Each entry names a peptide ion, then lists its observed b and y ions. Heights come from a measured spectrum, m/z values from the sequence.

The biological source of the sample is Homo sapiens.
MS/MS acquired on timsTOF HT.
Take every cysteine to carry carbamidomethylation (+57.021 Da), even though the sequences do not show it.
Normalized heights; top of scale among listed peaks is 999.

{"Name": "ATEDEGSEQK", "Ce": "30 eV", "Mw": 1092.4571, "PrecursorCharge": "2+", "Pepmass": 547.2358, "x": [792.337,491.246,548.267,677.310,921.380,417.162], "intensity": [999,731,638,481,361,333], "annotation": ["y7","y4","y5","y6","y8","b4"]}

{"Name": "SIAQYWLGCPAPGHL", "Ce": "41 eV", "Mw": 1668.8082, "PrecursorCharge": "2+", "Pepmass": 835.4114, "x": [423.235,808.377,591.325,400.219,563.282,921.461,751.356,1270.604,1107.540,272.160,494.272,1398.662,862.446,326.182,269.161,749.362,1079.498,1176.551,919.467,201.123,1247.588,1469.699], "intensity": [999,833,813,519,363,315,312,295,278,197,178,167,137,92,89,78,73,67,57,54,52,34], "annotation": ["y4","y8","y6","b4","b5","y9","y7","y11","y10","b3","y5","y12","b7","y3","y2","b6","b9","b10","b8","b2","b11","y13"]}

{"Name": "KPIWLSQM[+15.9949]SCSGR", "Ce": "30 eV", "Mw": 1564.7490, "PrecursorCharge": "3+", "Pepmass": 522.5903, "x": [479.203,713.271,566.235,283.621,525.318,638.402,319.172,725.434], "intensity": [999,647,619,429,366,338,324,260], "annotation": ["y4","y6","y5","y5++","b4","b5","y3","b6"]}

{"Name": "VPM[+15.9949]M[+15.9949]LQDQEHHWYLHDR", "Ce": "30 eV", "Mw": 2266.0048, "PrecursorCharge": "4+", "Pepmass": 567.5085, "x": [540.289,214.106,962.431,290.146,889.432,703.352,427.205], "intensity": [999,989,925,684,599,589,284], "annotation": ["y4","y3++","y14++","y2","y6","y5","y3"]}

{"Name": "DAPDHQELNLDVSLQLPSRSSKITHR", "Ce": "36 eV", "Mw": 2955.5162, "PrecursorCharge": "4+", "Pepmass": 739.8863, "x": [624.778,969.050,805.460,584.831,912.508,854.995,510.723,906.395,413.226,828.469,705.402,793.311,641.373,1133.522,761.944,1020.438], "intensity": [999,656,585,554,539,492,484,484,468,453,429,429,398,367,351,289], "annotation": ["b11++","y17++","y14++","y10++","y16++","y15++","b9++","b8","y3","y7","y12++","b7","y11++","b10","y13++","b9"]}